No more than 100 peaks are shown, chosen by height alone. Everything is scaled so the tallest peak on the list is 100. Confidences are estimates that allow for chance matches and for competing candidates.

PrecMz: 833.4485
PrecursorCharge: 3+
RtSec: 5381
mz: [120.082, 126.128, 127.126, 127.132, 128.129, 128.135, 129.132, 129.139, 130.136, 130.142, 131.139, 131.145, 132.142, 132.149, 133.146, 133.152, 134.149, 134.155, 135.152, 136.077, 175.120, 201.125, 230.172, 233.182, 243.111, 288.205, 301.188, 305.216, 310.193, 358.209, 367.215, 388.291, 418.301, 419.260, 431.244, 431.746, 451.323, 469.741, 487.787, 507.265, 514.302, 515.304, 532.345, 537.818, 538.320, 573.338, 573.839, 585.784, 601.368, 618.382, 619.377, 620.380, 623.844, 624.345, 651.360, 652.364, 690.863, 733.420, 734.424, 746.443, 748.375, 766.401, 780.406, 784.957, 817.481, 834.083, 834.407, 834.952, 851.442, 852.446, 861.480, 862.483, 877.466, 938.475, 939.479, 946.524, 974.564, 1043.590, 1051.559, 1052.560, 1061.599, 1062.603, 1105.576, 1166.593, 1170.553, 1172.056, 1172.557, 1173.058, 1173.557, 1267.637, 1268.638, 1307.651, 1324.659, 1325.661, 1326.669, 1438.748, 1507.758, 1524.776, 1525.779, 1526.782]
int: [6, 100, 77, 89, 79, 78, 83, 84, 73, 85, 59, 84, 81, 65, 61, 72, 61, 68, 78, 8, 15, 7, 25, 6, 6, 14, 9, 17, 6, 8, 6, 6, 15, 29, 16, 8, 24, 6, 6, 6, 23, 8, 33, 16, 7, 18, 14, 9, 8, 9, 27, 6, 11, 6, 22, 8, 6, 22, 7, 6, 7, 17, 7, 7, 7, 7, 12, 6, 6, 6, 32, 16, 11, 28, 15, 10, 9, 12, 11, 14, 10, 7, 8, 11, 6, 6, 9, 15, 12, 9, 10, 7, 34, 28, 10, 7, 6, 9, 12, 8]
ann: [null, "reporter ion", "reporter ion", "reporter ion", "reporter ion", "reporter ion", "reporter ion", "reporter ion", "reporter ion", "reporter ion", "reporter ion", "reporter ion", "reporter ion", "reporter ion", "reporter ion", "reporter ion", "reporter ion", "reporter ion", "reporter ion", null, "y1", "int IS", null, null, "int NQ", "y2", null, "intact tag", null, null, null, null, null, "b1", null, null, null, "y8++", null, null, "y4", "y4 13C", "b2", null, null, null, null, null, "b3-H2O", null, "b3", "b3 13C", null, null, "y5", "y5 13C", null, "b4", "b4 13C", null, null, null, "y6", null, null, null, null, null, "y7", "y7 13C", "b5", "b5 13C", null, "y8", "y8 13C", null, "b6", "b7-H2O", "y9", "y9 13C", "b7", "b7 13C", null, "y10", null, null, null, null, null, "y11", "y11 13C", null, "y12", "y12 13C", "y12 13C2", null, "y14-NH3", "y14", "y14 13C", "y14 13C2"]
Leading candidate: [+304.2071]-NISNQLSIGTDISAEHPELR - confident, 99%
Modified residues: a TMTpro tag on the N-terminus
Monoisotopic mass: 2497.3097 Da
Share of listed intensity explained: 82%
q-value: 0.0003
Source protein: Secernin-2 (Scrn2, Q8VCA8)
Observed mass: 2497.324 Da
Stretches of unproven order: P17-E18

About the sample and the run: The sample derives from Mus musculus. Recorded for this sample: run type: fraction series; material: cerebellum; fraction: 64. Protein cleavage by trypsin. MS2 spectra: HCD, acquired on Orbitrap Exploris 480.